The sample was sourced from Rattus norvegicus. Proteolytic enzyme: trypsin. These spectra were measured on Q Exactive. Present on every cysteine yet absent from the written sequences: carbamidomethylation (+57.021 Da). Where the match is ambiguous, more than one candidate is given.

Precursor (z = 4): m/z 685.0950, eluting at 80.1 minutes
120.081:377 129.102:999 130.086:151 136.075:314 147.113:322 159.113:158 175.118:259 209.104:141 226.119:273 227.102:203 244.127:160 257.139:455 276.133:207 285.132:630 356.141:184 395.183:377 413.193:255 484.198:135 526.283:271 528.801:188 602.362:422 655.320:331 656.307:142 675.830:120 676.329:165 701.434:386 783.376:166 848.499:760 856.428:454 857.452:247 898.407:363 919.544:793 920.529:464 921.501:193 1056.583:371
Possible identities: {"HFQLEQDKPEEQTAHAFVNVLTR": 0.99}
Modified residues: none
Chemical formula: C121H185N35O38
Monoisotopic mass: 2736.3620 Da
Matched intensity: 66%
Cleavages seen: 13 of 22
Protein: Fatty acid synthase (Fasn, P12785)
Residues: 1509-1531
Peak identities:
120.081 imm(F)
175.118 y1
209.104 internal-AH
227.102 internal-PE
244.127 internal-DK
257.139 a2
276.133 internal-FQ
285.132 b2
395.183 b3-18
413.193 b3
526.283 b4
528.801 y9^2
602.362 y5
655.320 b5
701.434 y6
783.376 b6
848.499 y7
856.428 y15^2
898.407 b7
919.544 y8
1056.583 y9